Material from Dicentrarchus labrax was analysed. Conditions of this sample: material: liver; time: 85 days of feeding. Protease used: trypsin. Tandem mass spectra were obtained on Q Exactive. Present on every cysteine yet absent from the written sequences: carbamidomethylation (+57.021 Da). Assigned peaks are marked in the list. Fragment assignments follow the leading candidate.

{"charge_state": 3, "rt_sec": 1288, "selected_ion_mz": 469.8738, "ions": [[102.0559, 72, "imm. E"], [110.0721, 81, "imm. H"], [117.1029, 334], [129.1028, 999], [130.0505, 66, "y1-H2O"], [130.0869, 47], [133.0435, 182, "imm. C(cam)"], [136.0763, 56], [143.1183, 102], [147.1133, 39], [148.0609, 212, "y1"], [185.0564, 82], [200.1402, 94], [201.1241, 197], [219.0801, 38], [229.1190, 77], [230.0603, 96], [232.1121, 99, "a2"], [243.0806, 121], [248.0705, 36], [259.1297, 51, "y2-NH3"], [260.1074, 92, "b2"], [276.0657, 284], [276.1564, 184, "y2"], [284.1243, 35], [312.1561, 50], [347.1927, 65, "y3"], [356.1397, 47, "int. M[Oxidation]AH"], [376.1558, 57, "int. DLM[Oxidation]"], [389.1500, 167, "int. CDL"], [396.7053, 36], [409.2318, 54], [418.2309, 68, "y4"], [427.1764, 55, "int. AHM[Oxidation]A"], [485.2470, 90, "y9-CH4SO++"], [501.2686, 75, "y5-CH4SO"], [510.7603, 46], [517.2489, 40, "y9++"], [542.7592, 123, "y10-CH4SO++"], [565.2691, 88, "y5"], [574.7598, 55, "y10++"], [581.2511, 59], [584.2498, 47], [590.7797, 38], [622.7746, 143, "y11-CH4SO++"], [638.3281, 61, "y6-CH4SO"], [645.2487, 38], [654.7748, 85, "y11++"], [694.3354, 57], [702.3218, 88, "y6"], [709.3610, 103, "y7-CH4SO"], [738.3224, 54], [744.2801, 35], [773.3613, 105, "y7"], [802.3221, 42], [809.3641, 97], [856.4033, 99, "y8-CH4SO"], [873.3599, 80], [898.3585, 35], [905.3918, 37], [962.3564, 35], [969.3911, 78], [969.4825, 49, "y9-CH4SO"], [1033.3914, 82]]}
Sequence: VCDLM[Oxidation]AHM[Oxidation]AAKE
Confidence: secure
Modifications: oxidation on M5 and oxidation on M8
Matched intensity: 43%
Bond coverage: 10 of 11
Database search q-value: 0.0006
Neutral mass: 1406.600 Da
Order not fixed by the main ion series: L4-M5